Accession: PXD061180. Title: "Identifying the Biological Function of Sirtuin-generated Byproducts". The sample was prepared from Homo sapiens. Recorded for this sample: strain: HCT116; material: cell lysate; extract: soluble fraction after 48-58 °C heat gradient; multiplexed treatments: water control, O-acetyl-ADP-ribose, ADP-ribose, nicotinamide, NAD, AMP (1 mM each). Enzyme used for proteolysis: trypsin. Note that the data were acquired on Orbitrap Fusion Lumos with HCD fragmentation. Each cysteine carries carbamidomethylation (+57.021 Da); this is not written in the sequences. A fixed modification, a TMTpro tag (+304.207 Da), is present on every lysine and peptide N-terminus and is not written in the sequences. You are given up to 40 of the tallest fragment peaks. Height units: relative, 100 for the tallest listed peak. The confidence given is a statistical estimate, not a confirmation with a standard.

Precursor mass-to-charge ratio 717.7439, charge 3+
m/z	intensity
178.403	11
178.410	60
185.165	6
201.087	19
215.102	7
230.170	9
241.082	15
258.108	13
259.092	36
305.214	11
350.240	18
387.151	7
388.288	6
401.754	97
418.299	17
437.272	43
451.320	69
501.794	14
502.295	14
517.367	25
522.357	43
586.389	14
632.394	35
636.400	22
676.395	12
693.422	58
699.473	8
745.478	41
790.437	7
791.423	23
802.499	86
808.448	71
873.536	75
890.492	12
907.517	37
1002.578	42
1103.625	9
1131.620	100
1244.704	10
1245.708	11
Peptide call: LVS(+27.99)IGAEEIVDGNAK (0.90)
Formula: C82[13C]14H161N19[15N]4O31
Theoretical neutral mass: 2150.2080 Da
Error: +0.9 ppm
Bonds covered: 14 of 14
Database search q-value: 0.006
From protein: Alpha-actinin-4 (ACTN4, O43707)
Species: Homo sapiens
Precursor neutral mass: 2150.210 Da
Order not fixed by the main ion series: none
Matched peaks: 1131.620 [b8]; 802.499 [b5]; 873.536 [b6]; 808.448 [y5]; 451.320 [y1]; 693.422 [y4]; 522.357 [y2]; 1002.578 [b7]; 745.478 [b4]; 907.517 [y6]; 259.092 [EE internal]; 632.394 [b3]; 517.367 [b2]; 791.423 [y5-NH3]; 636.400 [y3]; 201.087 [AE internal]; 418.299 [b1]; 241.082 [EE-H2O internal]; 502.295 [y7-NH3++]; 501.794 [y7-H2O++]; 258.108 [GAE internal]; 890.492 [y6-NH3]; 676.395 [y4-NH3]; 305.214 [cleaved tag]; 1245.708 [b9 13C]; 1244.704 [b9]; 1103.625 [a8]; 387.151 [GAEE internal]; 790.437 [y5-H2O]; 215.102 [VS(+27.99) internal]